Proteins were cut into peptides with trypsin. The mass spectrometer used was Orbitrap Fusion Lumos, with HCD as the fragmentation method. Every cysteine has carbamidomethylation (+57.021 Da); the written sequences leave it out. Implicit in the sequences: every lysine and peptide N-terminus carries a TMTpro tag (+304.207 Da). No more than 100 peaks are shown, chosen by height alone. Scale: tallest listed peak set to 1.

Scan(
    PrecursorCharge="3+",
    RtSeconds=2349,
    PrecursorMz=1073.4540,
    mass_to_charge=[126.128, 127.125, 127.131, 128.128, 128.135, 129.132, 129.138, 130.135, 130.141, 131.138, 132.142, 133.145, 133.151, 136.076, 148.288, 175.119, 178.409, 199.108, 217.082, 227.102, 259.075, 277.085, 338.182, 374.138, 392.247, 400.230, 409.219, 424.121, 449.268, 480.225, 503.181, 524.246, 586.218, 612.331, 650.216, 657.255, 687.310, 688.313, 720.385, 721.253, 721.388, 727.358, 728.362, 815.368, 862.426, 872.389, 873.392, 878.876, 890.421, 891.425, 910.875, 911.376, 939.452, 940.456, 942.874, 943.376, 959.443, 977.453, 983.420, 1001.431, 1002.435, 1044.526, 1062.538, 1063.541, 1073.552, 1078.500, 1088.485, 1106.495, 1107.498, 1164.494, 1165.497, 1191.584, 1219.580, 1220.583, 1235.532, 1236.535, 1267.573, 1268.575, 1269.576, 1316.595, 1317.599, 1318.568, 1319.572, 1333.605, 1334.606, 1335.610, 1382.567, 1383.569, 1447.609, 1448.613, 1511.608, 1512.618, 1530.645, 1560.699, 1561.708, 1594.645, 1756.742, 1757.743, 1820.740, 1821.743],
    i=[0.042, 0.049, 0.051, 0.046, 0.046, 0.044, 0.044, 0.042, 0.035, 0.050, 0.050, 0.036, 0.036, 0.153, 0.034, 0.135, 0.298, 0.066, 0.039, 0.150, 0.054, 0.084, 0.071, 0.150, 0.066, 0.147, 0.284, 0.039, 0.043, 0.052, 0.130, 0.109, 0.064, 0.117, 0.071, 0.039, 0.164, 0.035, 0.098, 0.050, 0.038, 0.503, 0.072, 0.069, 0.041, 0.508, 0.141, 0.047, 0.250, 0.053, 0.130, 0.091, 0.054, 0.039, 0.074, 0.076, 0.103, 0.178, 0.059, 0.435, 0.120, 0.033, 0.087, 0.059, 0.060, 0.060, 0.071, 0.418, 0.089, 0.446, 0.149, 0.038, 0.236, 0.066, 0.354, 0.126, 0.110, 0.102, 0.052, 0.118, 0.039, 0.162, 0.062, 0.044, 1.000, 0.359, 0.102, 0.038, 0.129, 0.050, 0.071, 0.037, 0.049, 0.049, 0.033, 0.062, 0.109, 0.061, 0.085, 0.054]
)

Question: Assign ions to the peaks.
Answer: 175.12 [y1 +R], 338.18 [y2 +Y], 409.22 [y3 +A], 524.25 [y4 +D], 687.31 [y5 +Y], 815.37 [y6 +Q], 872.39 [y7 +G], 1001.43 [y8 +E], 1164.49 [y9 +Y], 1235.53 [y10 +A], 1382.57 [y11 +M[Oxidation]], 1511.61 [y12 +E], 942.87 [y15(2+) +PEM[Oxidation]], 392.25 [b1 +S], 449.27 [b2 +G], 612.33 [b3 +Y], 727.36 [b4 +D], 890.42 [b5 +Y], 977.45 [b6 +S], 1106.50 [b7 +E], 1219.58 [b8 +L], 1334.61 [b9 +D], 1560.70 [b11 +PE], 983.42 [y8-18], 1318.57 [y11-64], 1447.61 [y12-64], 1594.65 [y13-64], 1820.74 [y15-64], 910.88 [y15-64(2+)], 959.44 [b6-18], 1088.49 [b7-18], 1316.60 [b9-18], 862.43 [a5], 1078.50 [a7], 1191.58 [a8], 199.11 [int(PE-28)], 217.08 [int(SE)], 227.10 [int(PE)], 259.08 [int(EM[Oxidation]-18)], 277.09 [int(EM[Oxidation])], 374.14 [int(PEM[Oxidation])], 424.12 [int(M[Oxidation]EM[Oxidation])], 503.18 [int(PEM[Oxidation]E)], 650.22 [int(PEM[Oxidation]EM[Oxidation])], 721.25 [int(PEM[Oxidation]EM[Oxidation]A)], 136.08 [imm Y], 126.13 [reporter], 127.13 [reporter], 127.13 [reporter], 128.13 [reporter], 128.14 [reporter], 129.13 [reporter], 129.14 [reporter], 130.14 [reporter], 130.14 [reporter], 131.14 [reporter], 132.14 [reporter], 133.15 [reporter], 133.15 [reporter], 688.31 [y5+i], 728.36 [b4+i], 873.39 [y7+i], 891.43 [b5+i], 911.38 [y15-64(2+)+i], 943.38 [y15(2+)+i], 1002.44 [y8+i], 1107.50 [b7+i], 1165.50 [y9+i], 1220.58 [b8+i], 1236.54 [y10+i], 1317.60 [b9-18+i], 1319.57 [y11-64+i], 1335.61 [b9+i], 1383.57 [y11+i], 1448.61 [y12-64+i], 1512.62 [y12+i], 1561.71 [b11+i], 1821.74 [y15-64+i]

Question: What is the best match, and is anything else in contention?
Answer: SGYDYSELDPEM[Oxidation]EM[Oxidation]AYEGQYDAYR
Posterior probability: 99%

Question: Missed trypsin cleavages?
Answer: It has none.